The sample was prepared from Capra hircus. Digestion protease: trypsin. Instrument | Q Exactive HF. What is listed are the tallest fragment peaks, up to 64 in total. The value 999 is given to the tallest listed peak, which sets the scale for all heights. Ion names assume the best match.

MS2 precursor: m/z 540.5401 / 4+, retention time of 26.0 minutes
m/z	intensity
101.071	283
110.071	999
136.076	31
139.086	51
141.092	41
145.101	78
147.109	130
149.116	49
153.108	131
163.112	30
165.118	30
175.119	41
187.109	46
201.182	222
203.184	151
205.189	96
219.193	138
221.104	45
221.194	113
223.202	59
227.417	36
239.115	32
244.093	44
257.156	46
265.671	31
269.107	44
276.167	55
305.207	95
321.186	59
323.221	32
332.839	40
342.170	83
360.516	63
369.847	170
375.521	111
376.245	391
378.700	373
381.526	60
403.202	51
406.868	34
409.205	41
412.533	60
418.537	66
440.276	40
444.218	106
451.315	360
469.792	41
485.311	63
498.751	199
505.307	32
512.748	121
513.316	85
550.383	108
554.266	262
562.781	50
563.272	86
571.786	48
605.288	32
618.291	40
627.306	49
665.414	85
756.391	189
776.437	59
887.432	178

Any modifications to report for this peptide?
Yes, this peptide has an iTRAQ 8-plex tag on the N-terminus and an iTRAQ 8-plex tag on K13.

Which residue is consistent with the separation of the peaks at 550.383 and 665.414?
It works out to 115.031, which fits aspartate (D) (residue mass 115.027).

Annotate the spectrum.
  451.32 y(1)
  550.38 y(2)
  665.41 y(3)
  376.25 b(1)
  513.32 b(2)
  257.16 b(2)++
  321.19 b(3)++
  756.39 b(4)
  378.70 b(4)++
  887.43 b(5)
  444.22 b(5)++
  512.75 b(6)++
  342.17 b(6)+++
  563.27 b(7)++
  627.31 b(8)++
  418.54 b(8)+++
  776.44 y(4)-NH3
  554.27 b(7)-H2O++
  618.29 b(8)-H2O++
  485.31 a(2)
  221.10 int. HT-H2O
  239.12 int. HT
  244.09 int. QD
  269.11 int. MH
  101.07 Q immonium
  110.07 H immonium

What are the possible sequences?
(+304.21)-AHQDMHTQLQDVK(+304.21)
Assignment confidence: almost certain

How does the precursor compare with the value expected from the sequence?
From the calculated m/z, 540.5426, an error of -4.7 ppm follows.

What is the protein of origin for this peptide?
Golgi integral membrane protein 4 (A0A8C2NH80), residues 321 to 333 (shared; other genes: 10).